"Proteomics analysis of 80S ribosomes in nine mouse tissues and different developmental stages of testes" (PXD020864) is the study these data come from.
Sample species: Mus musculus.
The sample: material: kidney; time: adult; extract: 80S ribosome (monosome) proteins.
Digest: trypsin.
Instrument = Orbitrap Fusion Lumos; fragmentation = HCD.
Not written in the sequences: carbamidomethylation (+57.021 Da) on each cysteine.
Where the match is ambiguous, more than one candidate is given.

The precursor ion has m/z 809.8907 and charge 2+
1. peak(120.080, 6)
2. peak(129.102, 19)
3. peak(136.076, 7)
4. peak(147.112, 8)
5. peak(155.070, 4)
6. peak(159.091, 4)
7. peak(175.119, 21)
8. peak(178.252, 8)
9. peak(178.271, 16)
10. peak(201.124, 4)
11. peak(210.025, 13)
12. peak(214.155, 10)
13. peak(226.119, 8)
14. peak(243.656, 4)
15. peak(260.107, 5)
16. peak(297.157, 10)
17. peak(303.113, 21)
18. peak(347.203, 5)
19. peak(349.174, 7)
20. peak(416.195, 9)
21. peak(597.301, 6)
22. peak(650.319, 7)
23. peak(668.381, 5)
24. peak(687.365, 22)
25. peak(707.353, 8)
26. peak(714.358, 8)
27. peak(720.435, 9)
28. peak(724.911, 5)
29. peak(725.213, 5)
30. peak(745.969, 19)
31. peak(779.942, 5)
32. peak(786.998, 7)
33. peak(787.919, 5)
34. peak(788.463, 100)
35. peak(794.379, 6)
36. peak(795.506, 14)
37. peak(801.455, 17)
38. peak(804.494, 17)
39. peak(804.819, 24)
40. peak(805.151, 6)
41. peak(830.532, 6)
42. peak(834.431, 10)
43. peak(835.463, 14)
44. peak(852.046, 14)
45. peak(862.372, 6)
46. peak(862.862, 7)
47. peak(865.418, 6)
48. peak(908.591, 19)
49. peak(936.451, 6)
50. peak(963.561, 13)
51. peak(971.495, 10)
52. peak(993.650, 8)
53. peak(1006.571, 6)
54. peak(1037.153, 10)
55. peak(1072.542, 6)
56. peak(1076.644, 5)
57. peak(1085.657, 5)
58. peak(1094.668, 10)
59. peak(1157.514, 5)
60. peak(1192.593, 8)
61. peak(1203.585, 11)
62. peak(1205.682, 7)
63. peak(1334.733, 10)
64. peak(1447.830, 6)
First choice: [Carbamyl]-MQIMTHFPGAISDK, very likely
Monoisotopic mass: 1617.7643 Da
Precursor error: +1.6 ppm
Bonds covered: 9 of 13
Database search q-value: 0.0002
From protein: D-beta-hydroxybutyrate dehydrogenase, mitochondrial (Bdh1, Q80XN0)
Position in protein: 326-339
Protein's organism: Mus musculus
Precursor neutral mass: 1617.767 Da
Annotation:
immonium F	120.080
y1-H2O	129.102
y1	147.112
b2	303.113
y3	349.174
b3	416.195
y12-NH3²⁺	650.319
y7	687.365
y13-NH3²⁺	714.358
y8	834.431
y9	971.495
y10	1072.542
b10	1157.514
y11	1203.585